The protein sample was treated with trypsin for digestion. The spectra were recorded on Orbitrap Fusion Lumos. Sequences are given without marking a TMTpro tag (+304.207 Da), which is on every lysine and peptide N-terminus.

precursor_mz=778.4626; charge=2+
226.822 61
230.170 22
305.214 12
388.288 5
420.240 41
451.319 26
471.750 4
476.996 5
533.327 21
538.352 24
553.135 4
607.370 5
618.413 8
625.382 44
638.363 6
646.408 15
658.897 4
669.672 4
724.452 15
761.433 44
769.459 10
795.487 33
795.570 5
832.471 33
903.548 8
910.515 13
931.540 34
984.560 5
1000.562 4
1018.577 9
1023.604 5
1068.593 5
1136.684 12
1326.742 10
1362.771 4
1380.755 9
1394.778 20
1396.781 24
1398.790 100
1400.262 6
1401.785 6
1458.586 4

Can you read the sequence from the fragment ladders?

Precursor m/z = 778.4626, charge = 2+, neutral mass = 1554.911 Da.

Reading from the C-terminal end, the y series starts at water plus a proton (19.018):
y1 451.319: +432.301 = K(+304.21)
y2 538.352: +87.033 = S
y3 625.382: +87.030 = S
y4 724.452: +99.070 = V
y5 795.487: +71.035 = A
y6 910.515: +115.028 = D
y7 1023.604: +113.089 = L/I
y8 1136.684: +113.080 = L/I
Difference between MH+ and the last y ion: 419.23 = D with the terminal +304.21

Series: b; read from: N-terminus; start: a proton (1.007):
b1 420.240: +419.233 = D with the terminal +304.21
b2 533.327: +113.087 = L/I
b3 646.408: +113.081 = L/I
b4 761.433: +115.025 = D
b5 832.471: +71.038 = A
b6 931.540: +99.069 = V
b7 1018.577: +87.037 = S
From the last b ion to the whole peptide (MH+ - H2O): 519.33 = a gap that may be K(+304.21) + S (this step gives no order)

The peptide DLLDAVSSK is the match, with a theoretical mass of 1554.911 Da. Note that the steps do not separate L from I.

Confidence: 0.99
Fragment annotation: 305.214 [tag ion] | 420.240 [b1] | 451.319 [y1] | 533.327 [b2] | 538.352 [y2] | 607.370 [y3-H2O] | 618.413 [a3] | 625.382 [y3] | 646.408 [b3] | 724.452 [y4] | 761.433 [b4] | 769.459 [precursor-H2O²⁺] | 795.487 [y5] | 832.471 [b5] | 903.548 [a6] | 910.515 [y6] | 931.540 [b6] | 1000.562 [b7-H2O] | 1018.577 [b7] | 1023.604 [y7] | 1136.684 [y8]